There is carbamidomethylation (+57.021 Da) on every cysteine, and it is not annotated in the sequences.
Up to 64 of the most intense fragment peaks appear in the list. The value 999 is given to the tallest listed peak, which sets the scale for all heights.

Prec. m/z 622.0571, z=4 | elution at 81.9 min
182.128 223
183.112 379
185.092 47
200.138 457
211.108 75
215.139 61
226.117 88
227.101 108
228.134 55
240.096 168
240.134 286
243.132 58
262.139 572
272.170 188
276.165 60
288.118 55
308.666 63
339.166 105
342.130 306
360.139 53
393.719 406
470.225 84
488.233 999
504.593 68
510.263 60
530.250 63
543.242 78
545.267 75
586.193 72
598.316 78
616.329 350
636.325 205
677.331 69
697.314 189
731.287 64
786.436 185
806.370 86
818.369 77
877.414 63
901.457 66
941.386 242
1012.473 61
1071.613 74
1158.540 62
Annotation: y(2) +DK (262.139); y(4) +PE (488.233); y(5) +K (616.329); y(5)^2+ (308.666); y(7) +GI (786.436); y(7)^2+ (393.719); y(8) +D (901.457); y(11)^2+ +IEQ (636.325); b(2) +QV (228.134); y(4)-H2O (470.225); y(5)-H2O (598.316); b(2)-NH3 (211.108); b(3)-H2O (339.166); b(6)-NH3 (697.314); b(8)-NH3 (941.386); a(2) (200.138); internal IE-CO (215.139); internal PE (227.101); internal IE (243.132); internal PED (342.130)
Sequences that fit:
  QVEKNDEDQKIEQDGIKPEDK [90%]
Molecular formula: C103H169N29O42
Monoisotopic mass: 2484.1980 Da
Precursor error: +0.5 ppm
From protein: Neuromodulin (GAP43, H9EVC8)
Protein positions: 10-30
Organism: Macaca mulatta
Residues the ladder does not order: Q1-V2, E3-K10, I11-Q13, G15-I16, P18-E19, D20-K21

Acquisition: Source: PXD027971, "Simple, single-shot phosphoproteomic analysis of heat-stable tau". Organisms in this study: Macaca mulatta and Rattus norvegicus. Recorded for this sample: material: dorsolateral prefrontal cortex; time: 28.6 years of age; age group: aged; extract: heat-stable fraction, total lysate (unenriched). Cleaved with trypsin. Measured on Q Exactive.